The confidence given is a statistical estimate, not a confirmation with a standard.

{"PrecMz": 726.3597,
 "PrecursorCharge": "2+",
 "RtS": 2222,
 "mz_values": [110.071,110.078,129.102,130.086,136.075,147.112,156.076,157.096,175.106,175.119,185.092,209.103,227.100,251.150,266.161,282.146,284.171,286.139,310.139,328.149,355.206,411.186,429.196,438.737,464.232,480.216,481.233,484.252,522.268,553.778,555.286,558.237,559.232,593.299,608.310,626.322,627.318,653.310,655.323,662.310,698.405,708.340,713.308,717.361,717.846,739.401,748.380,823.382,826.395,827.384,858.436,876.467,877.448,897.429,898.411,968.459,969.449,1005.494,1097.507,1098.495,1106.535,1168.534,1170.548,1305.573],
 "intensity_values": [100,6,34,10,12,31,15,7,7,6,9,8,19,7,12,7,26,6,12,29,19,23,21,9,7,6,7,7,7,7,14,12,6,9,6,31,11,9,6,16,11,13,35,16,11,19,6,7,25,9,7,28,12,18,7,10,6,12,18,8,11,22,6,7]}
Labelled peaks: 147.112 is y1, 284.171 is y2, 355.206 is y3, 484.252 is y4, 555.286 is y5, 626.322 is y6, 739.401 is y7, 876.467 is y8, 438.737 is y8²⁺, 1005.494 is y9, 553.778 is y10²⁺, 713.308 is b6, 826.395 is b7, 897.429 is b8, 968.459 is b9, 1097.507 is b10, 1168.534 is b11, 653.310 is b12²⁺, 129.102 is y1-H2O, 130.086 is y1-NH3, 266.161 is y2-H2O, 608.310 is y6-H2O, 227.100 is b2-H2O, 328.149 is b3-H2O, 429.196 is b4-H2O, 558.237 is b5-H2O, 717.361 is precursor-H2O²⁺, 717.846 is precursor-NH3²⁺, 209.103 is int AH, 251.150 is int HI, 110.071 is imm(H)
Match: [Acetyl]-TTTTEHIAAEAHK
ID confidence: 99%
Modified residues: acetylation on the N-terminus
Calculated mass: 1450.7052 Da
Share of listed intensity explained: 68%
Bond coverage: 10 of 12
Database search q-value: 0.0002

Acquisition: Palaeoproteomic analysis of dental calculus from premodern commoners buried in an urban cemetery, used to identify dietary proteins and assess the accessibility of food items. Calculus from each individual was extracted separately, and EDTA and pellet fractions were analysed by LC-MS/MS alongside bone collagen stable isotope analysis. Conditions of this sample: organism: Homo sapiens; material: dental calculus (archaeological). Enzyme: trypsin. Instrument: Q Exactive Plus (fragmentation by HCD).